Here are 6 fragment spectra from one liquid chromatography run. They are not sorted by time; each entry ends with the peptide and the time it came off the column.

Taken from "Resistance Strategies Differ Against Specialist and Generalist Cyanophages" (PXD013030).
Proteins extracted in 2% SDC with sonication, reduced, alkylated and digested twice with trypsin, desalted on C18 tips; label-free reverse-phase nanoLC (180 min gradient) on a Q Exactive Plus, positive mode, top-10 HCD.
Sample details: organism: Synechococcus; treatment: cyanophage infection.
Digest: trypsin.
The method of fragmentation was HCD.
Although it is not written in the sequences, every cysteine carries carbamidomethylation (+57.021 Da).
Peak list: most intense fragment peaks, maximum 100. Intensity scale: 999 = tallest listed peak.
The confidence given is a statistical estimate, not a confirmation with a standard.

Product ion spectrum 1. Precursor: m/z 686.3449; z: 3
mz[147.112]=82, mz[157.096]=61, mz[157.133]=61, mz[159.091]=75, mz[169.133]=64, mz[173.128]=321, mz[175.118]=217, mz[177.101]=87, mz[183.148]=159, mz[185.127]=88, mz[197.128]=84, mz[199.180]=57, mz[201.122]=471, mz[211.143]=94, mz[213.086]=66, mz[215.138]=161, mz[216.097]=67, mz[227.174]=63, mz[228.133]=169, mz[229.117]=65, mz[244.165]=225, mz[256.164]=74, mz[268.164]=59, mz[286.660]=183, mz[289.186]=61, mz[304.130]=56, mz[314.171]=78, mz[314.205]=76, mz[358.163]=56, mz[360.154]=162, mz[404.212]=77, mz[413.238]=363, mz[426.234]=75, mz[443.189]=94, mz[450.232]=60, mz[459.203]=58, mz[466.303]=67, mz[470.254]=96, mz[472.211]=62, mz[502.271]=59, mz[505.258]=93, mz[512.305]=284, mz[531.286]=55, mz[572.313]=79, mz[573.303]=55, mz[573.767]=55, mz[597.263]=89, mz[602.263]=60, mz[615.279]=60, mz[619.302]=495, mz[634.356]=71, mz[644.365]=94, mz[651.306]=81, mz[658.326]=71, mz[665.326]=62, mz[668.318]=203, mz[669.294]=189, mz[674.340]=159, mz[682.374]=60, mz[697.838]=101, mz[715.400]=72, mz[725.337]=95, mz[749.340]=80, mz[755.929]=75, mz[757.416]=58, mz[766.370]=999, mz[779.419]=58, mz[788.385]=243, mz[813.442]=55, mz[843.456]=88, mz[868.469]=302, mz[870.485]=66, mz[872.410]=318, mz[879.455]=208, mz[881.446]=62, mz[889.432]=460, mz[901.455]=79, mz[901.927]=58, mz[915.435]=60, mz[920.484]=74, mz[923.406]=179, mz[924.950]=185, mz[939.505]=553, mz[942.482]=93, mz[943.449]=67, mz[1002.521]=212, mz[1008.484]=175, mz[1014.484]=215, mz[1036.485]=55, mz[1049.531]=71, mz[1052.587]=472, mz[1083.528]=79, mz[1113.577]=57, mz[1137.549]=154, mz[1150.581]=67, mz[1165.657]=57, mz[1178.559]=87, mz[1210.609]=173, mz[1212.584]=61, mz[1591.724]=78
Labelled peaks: 147.112 is y1, 157.096 is b2, 201.122 is y2-17, 256.164 is b3, 289.186 is y3, 404.212 is y4, 466.303 is b5, 505.258 is y5, 619.302 is y6, 665.326 is internal PISGFY, 749.340 is y7-17, 757.416 is b8, 766.370 is y7, 879.455 is y8, 920.484 is b9, 1049.531 is b10, 1137.549 is y10, 1150.581 is a11, 1178.559 is b11, 1591.724 is y14
Suggested sequence: VGVPISGFYEEIFNTDAAK
Reliability: very high, 99%
Alternative assignments: none
RT: 228.9 min

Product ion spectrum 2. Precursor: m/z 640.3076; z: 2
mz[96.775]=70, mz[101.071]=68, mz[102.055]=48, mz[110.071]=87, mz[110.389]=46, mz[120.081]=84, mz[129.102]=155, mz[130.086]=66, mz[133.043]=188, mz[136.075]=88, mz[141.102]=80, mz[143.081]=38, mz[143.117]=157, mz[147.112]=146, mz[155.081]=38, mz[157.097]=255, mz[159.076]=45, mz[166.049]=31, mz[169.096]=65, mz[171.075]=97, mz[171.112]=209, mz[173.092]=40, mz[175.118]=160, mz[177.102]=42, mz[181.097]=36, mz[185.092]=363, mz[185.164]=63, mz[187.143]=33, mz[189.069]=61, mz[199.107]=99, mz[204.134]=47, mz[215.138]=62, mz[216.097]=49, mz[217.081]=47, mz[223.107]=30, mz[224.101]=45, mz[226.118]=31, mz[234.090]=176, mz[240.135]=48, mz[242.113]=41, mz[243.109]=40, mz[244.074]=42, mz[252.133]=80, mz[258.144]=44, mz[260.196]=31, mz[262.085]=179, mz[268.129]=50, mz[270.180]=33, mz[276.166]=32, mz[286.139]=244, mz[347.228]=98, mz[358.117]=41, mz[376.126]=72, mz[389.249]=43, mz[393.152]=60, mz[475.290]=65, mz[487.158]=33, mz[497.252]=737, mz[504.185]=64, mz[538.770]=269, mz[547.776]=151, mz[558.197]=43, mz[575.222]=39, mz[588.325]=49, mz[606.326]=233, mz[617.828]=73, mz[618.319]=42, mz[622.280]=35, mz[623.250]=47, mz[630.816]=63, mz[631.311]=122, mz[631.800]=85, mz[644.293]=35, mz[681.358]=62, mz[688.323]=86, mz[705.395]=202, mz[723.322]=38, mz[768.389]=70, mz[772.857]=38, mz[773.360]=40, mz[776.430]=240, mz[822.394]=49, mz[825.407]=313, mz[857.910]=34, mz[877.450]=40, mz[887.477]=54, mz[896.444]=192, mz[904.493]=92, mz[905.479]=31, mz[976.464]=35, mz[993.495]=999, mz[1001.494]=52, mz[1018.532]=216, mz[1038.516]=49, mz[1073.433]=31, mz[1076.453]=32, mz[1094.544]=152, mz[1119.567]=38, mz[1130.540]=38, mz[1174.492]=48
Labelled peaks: 101.071 is imm(Q), 129.102 is y1-18, 130.086 is y1-17, 133.043 is a1, 147.112 is y1, 234.090 is a2, 244.074 is b2-18, 260.196 is y2, 262.085 is b2, 347.228 is y3, 358.117 is b3-18, 376.126 is b3, 475.290 is y4, 487.158 is b4-17, 504.185 is b4, 558.197 is b5-17, 575.222 is b5, 606.326 is y5, 631.800 is precursor-17^2+, 705.395 is y6, 776.430 is y7, 904.493 is y8, 1018.532 is y9
Suggested sequence: CTNQAVMQSLK
Reliability: very high, 99%
Alternative assignments: none
RT: 101.6 min

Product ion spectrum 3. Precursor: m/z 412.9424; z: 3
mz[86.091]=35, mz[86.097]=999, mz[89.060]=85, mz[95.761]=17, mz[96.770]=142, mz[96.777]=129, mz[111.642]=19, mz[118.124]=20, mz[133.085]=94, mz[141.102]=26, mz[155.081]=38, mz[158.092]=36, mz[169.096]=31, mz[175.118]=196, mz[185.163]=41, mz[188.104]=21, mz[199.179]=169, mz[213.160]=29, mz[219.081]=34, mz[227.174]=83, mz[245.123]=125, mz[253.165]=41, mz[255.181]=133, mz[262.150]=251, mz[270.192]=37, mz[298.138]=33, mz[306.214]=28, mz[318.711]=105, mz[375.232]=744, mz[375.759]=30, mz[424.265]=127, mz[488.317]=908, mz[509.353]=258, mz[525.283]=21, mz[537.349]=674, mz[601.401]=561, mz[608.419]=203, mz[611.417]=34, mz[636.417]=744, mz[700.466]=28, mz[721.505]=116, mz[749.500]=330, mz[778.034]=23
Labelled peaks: 86.097 is imm(L/I), 155.081 is internal PG, 158.092 is y1-17, 175.118 is y1, 185.163 is internal IV-28, 199.179 is internal LL-28, 213.160 is internal IV, 227.174 is internal LL, 245.123 is y2-17, 253.165 is b2-17, 262.150 is y2, 270.192 is b2, 318.711 is b6^2+, 375.232 is y3, 424.265 is b4, 488.317 is y4, 509.353 is a5, 537.349 is b5, 601.401 is y5, 608.419 is a6, 636.417 is b6, 700.466 is y6, 721.505 is a7, 749.500 is b7
Suggested sequence: LRPGIVLLLSR
Reliability: very high, 99%
Alternative assignments: none
RT: 168.9 min

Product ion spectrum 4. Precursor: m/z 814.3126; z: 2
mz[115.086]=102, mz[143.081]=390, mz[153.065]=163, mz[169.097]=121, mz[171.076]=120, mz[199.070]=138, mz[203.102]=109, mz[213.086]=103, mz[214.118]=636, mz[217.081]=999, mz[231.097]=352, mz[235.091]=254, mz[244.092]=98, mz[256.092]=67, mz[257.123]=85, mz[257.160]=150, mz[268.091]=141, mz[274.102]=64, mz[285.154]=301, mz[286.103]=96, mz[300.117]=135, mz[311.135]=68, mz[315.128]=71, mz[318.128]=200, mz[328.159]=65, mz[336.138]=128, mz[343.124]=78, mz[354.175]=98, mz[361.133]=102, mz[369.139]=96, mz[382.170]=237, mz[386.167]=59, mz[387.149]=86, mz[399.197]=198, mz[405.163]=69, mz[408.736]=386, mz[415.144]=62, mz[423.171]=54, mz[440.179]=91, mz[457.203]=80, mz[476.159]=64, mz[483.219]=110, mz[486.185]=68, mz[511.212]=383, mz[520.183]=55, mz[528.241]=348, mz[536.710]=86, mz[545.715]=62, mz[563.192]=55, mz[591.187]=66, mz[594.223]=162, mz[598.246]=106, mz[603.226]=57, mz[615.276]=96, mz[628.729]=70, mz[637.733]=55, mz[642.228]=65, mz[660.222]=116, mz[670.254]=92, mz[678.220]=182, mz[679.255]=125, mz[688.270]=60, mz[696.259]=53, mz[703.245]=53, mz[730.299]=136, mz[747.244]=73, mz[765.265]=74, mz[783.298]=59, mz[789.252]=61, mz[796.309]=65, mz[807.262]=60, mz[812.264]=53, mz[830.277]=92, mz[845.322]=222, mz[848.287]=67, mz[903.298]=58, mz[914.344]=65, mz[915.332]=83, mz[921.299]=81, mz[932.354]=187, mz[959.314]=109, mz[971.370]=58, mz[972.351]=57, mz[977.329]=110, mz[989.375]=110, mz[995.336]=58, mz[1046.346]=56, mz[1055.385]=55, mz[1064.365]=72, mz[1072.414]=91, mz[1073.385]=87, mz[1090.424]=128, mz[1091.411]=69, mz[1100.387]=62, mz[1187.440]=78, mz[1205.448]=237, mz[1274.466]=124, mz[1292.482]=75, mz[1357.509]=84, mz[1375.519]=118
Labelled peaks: 115.086 is a2, 143.081 is b2, 203.102 is internal TE-28, 213.086 is internal TE-18, 214.118 is b3, 217.081 is y2-18, 231.097 is internal TE, 235.091 is y2, 244.092 is internal NE, 256.092 is internal GTD-18, 257.123 is internal AAN, 257.160 is a4, 274.102 is internal GTD, 285.154 is b4, 315.128 is internal ANE, 318.128 is y3-18, 328.159 is internal AAAN, 336.138 is y3, 361.133 is internal DSGT, 382.170 is b5-17, 386.167 is internal AANE, 399.197 is b5, 405.163 is y4-18, 423.171 is y4, 511.212 is b6-17, 520.183 is y5-18, 528.241 is b6, 598.246 is b7-17, 615.276 is b7, 696.259 is y7, 730.299 is b8, 783.298 is y8, 845.322 is b9, 914.344 is b10-18, 915.332 is b10-17, 932.354 is b10, 971.370 is b11-18, 972.351 is b11-17, 989.375 is b11, 995.336 is y10-18, 1072.414 is b12-18, 1090.424 is b12, 1100.387 is y11, 1187.440 is b13-18, 1205.448 is b13, 1274.466 is b14-18, 1292.482 is b14, 1375.519 is b15-18
Suggested sequence: AAAANESDDSGTDSTES
Reliability: very high, 99%
Alternative assignments: none
RT: 52.3 min

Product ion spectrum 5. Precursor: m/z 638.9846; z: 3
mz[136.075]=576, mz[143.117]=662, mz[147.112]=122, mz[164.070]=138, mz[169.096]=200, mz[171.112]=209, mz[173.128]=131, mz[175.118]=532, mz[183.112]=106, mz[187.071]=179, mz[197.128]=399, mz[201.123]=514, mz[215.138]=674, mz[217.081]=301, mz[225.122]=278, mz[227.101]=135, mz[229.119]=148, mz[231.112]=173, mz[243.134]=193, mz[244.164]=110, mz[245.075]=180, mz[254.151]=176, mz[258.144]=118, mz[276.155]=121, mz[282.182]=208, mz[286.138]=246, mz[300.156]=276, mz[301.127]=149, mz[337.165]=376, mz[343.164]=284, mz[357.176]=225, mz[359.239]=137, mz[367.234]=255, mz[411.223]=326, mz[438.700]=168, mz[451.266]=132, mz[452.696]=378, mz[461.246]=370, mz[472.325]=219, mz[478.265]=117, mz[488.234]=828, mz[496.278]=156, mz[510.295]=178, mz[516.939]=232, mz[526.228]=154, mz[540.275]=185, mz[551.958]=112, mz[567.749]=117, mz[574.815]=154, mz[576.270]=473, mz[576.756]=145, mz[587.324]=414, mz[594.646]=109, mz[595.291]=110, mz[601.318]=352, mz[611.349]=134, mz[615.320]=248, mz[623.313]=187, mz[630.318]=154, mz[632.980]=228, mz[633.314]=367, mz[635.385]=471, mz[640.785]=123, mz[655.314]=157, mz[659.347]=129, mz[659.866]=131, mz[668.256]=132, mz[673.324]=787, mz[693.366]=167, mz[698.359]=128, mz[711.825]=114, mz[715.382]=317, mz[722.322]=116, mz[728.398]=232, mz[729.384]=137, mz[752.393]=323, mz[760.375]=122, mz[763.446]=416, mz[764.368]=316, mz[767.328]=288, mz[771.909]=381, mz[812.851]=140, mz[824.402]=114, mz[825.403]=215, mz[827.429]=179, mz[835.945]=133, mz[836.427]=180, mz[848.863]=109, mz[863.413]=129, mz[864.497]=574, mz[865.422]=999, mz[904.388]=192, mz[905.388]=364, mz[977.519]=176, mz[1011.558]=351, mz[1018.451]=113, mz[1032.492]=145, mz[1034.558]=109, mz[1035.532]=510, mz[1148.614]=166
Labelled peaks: 136.075 is imm(Y), 175.118 is y1, 217.081 is a2, 245.075 is b2, 359.239 is y3, 452.696 is b8^2+, 472.325 is y4, 526.228 is b9^2+, 567.749 is b10-18^2+, 574.815 is y9^2+, 576.756 is b10^2+, 632.980 is precursor-18^3+, 633.314 is precursor-17^3+, 635.385 is y5, 640.785 is b11^2+, 659.866 is y11^2+, 668.256 is b6, 722.322 is b12^2+, 728.398 is y12^2+, 763.446 is y6, 767.328 is b7, 771.909 is y13^2+, 827.429 is y14-17^2+, 835.945 is y14^2+, 864.497 is y7, 904.388 is b8, 1011.558 is y8, 1148.614 is y9
Suggested sequence: DEQSHAVHFTQYLIAR
Reliability: very high, 99%
Alternative assignments: none
RT: 155.5 min

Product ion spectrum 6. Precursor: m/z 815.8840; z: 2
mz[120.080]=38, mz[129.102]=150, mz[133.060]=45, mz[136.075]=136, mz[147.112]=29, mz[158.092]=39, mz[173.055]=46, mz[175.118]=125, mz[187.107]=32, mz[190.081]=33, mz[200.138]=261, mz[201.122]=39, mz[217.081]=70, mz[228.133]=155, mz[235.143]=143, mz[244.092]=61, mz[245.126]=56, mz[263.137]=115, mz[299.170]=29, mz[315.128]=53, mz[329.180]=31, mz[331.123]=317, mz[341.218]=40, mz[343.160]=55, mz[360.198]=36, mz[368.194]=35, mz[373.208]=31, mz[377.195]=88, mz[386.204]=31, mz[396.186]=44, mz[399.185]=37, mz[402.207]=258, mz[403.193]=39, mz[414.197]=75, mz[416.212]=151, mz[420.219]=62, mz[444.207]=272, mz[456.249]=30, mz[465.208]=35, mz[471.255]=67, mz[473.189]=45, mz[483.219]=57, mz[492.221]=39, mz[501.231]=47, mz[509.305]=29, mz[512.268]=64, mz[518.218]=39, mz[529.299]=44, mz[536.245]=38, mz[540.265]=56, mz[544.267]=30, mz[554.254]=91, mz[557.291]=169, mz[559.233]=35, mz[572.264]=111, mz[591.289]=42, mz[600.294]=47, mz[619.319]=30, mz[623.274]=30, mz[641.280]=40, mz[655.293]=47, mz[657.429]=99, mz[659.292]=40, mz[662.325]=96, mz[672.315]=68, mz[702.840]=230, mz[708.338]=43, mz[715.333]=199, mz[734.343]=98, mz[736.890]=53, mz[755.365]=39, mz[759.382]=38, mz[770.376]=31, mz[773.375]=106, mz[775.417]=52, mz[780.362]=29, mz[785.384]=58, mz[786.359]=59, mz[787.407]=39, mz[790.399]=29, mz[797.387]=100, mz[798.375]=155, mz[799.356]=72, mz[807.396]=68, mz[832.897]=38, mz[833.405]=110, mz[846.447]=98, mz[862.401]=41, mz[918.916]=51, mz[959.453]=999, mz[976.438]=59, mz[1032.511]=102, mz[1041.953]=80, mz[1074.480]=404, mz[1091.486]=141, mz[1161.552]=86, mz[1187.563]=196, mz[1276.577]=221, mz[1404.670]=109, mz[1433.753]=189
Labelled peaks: 120.080 is imm(F), 158.092 is y1-17, 175.118 is y1, 217.081 is b2, 315.128 is internal EAN, 331.123 is b3, 341.218 is internal NLL, 343.160 is internal DNL, 360.198 is y3, 416.212 is a4, 444.207 is b4, 529.299 is a5, 540.265 is b5-17, 557.291 is b5, 655.293 is b6-17, 672.315 is b6, 715.333 is y6, 862.401 is y7, 959.453 is y8, 1074.480 is y9, 1187.563 is y10
Suggested sequence: TDNLLDPFPEEANR
Reliability: very high, 99%
Alternative assignments: none
RT: 174.8 min